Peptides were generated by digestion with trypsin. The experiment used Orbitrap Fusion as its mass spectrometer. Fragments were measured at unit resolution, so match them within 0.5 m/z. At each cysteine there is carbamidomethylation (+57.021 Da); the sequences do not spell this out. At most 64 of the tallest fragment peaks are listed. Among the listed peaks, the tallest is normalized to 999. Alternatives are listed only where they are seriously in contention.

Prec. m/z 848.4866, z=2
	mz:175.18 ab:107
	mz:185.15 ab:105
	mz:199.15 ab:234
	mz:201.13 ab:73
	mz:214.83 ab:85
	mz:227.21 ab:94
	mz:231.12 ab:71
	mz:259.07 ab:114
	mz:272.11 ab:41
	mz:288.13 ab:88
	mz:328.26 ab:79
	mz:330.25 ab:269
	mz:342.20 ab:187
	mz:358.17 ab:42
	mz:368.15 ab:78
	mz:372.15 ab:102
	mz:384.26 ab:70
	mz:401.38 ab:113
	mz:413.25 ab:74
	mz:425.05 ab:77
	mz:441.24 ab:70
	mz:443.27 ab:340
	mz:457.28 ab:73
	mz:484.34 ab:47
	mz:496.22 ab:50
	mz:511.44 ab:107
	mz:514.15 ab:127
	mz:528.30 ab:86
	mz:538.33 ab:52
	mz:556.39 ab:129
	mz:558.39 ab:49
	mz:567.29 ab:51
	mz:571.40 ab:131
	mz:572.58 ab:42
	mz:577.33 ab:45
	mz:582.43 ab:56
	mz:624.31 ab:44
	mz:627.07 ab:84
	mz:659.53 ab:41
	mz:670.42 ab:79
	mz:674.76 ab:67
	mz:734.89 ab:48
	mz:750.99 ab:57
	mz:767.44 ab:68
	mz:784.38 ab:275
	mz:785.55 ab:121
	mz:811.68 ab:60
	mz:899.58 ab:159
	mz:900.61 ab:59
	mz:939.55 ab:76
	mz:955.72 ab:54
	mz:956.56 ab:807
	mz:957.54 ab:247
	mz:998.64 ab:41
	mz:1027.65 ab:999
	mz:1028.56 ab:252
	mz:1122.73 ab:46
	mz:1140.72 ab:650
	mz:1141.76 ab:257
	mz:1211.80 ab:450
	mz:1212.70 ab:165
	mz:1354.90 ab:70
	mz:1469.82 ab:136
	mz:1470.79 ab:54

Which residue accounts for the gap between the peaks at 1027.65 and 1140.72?
The peaks are 113.07 apart, matching leucine or isoleucine (L/I) with residue mass 113.08.

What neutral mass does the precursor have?
It is 1694.959 Da, since (m/z − 1.00728) × 2 gives that value.

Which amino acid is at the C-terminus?
That is arginine (R).

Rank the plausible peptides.
LNNLTLDELLVSPVR
Certainty: high, 95%

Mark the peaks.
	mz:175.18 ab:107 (y1)
	mz:185.15 ab:105 (n/a)
	mz:199.15 ab:234 (n/a)
	mz:201.13 ab:73 (n/a)
	mz:214.83 ab:85 (n/a)
	mz:227.21 ab:94 (n/a)
	mz:231.12 ab:71 (n/a)
	mz:259.07 ab:114 (n/a)
	mz:272.11 ab:41 (n/a)
	mz:288.13 ab:88 (n/a)
	mz:328.26 ab:79 (n/a)
	mz:330.25 ab:269 (n/a)
	mz:342.20 ab:187 (b3)
	mz:358.17 ab:42 (n/a)
	mz:368.15 ab:78 (n/a)
	mz:372.15 ab:102 (n/a)
	mz:384.26 ab:70 (n/a)
	mz:401.38 ab:113 (n/a)
	mz:413.25 ab:74 (n/a)
	mz:425.05 ab:77 (n/a)
	mz:441.24 ab:70 (y4-NH3)
	mz:443.27 ab:340 (n/a)
	mz:457.28 ab:73 (n/a)
	mz:484.34 ab:47 (n/a)
	mz:496.22 ab:50 (n/a)
	mz:511.44 ab:107 (n/a)
	mz:514.15 ab:127 (n/a)
	mz:528.30 ab:86 (a5)
	mz:538.33 ab:52 (b5-H2O)
	mz:556.39 ab:129 (b5)
	mz:558.39 ab:49 (n/a)
	mz:567.29 ab:51 (n/a)
	mz:571.40 ab:131 (n/a)
	mz:572.58 ab:42 (n/a)
	mz:577.33 ab:45 (n/a)
	mz:582.43 ab:56 (n/a)
	mz:624.31 ab:44 (n/a)
	mz:627.07 ab:84 (n/a)
	mz:659.53 ab:41 (n/a)
	mz:670.42 ab:79 (y6)
	mz:674.76 ab:67 (n/a)
	mz:734.89 ab:48 (y13^2)
	mz:750.99 ab:57 (n/a)
	mz:767.44 ab:68 (b7-NH3)
	mz:784.38 ab:275 (b7)
	mz:785.55 ab:121 (b7 isotope)
	mz:811.68 ab:60 (n/a)
	mz:899.58 ab:159 (n/a)
	mz:900.61 ab:59 (n/a)
	mz:939.55 ab:76 (n/a)
	mz:955.72 ab:54 (n/a)
	mz:956.56 ab:807 (n/a)
	mz:957.54 ab:247 (n/a)
	mz:998.64 ab:41 (a9)
	mz:1027.65 ab:999 (y9)
	mz:1028.56 ab:252 (y9 isotope)
	mz:1122.73 ab:46 (n/a)
	mz:1140.72 ab:650 (y10)
	mz:1141.76 ab:257 (y10 isotope)
	mz:1211.80 ab:450 (n/a)
	mz:1212.70 ab:165 (n/a)
	mz:1354.90 ab:70 (y12)
	mz:1469.82 ab:136 (n/a)
	mz:1470.79 ab:54 (n/a)

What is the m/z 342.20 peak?
At m/z 342.20 the ion is b3, which denotes the first 3 residues (LNN), charge 1+.

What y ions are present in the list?
y1, y6, y9, y10, y12 and y13.

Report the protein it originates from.
En/Spm transposon-like protein (Q9LHP8), residues 110 to 124.

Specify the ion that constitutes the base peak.
Ion y9 is the peak at m/z 1027.65: the last 9 residues (DELLVSPVR), charge 1+.